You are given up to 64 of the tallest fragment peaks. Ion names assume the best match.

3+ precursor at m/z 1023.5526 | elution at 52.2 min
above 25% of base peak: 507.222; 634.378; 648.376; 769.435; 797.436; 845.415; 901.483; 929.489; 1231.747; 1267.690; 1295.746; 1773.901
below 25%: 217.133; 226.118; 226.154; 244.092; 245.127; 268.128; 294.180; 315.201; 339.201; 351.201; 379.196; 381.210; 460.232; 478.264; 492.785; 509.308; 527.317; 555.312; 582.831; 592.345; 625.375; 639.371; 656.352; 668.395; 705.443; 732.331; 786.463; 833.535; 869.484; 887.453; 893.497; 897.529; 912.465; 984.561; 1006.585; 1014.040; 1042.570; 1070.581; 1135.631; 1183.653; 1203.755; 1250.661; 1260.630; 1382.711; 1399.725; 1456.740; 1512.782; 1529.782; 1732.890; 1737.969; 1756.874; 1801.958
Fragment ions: y8 (929.489), y9 +I (1042.570), y11 +PQ (1267.690), y12 +D (1382.711), y13 +F (1529.782), y15 +PF (1773.901), y15++ (887.453), b4 (460.232), b6 +PV (656.352), b7 +L (769.435), b8 +K (897.529), b9 +S (984.561), b9++ (492.785), b12 +PTI (1295.746), b12++ (648.376), b16 (1801.958), b16++ (901.483), b18++ +PQ (1014.040), b19++ +I (1070.581), y2-H2O (244.092), y8-NH3 (912.465), y11-NH3 (1250.661), y15-NH3 (1756.874), b8-CH4SO (833.535), b11-H2O++ (582.831), b12-CH4SO (1231.747), b12-H2O++ (639.371), b16-CH4SO (1737.969), PF-CO internal (217.133), PQ internal (226.118), PK internal (226.154), PF internal (245.127), PQI internal (339.201), PFFD internal (507.222), PKLTD internal (555.312), PKLTDL internal (668.395), PFFDPQ internal (732.331)
Sequence: GRVM(ox)PVLKSPTIPFFDPQIPKLTDLEN
Confidence: 90%
Molecular formula: C141H226N34O40S
Precursor mass error: -1.8 ppm
Explained intensity: 71%
Organism: Homo sapiens
Order not fixed by the main ion series: G1-M4, P5-V6, P10-I12, P13-F14, P17-Q18, P20-N27

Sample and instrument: The sample originates from Homo sapiens. Precursors were fragmented using HCD.